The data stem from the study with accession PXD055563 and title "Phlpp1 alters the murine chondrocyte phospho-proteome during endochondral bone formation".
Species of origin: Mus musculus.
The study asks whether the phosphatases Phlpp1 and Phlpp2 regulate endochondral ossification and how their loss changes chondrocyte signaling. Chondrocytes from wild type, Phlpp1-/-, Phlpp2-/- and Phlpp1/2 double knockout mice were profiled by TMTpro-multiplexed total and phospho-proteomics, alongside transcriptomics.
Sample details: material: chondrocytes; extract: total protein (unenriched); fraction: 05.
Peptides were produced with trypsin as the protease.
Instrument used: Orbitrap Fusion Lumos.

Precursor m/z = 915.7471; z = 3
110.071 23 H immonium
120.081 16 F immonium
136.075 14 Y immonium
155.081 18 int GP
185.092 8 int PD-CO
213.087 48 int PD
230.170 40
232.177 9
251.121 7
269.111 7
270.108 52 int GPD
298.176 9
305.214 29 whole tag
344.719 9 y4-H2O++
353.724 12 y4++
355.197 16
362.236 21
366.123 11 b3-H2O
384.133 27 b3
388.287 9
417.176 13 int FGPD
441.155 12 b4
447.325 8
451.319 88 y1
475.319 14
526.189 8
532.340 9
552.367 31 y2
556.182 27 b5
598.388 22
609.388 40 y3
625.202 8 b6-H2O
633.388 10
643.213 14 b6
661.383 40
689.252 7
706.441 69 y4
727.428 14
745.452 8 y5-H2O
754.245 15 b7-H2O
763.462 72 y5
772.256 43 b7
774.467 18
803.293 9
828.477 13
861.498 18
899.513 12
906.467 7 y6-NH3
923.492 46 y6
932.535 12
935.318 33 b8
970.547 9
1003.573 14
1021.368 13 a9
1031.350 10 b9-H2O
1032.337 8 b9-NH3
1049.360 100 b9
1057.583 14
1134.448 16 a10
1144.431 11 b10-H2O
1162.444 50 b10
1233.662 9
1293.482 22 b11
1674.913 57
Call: DMHGDSEYNIMFGPDIC[+57.0215]GPGTK[+304.2071], confident
Molecular formula: C111[13C]7H178N28[15N]2O39S3 | Theoretical neutral mass: 2744.2205 Da | Precursor mass error: -0.4 ppm | Intensity explained: 70% | Bond coverage: 15 of 21 | Measured neutral mass: 2744.219 Da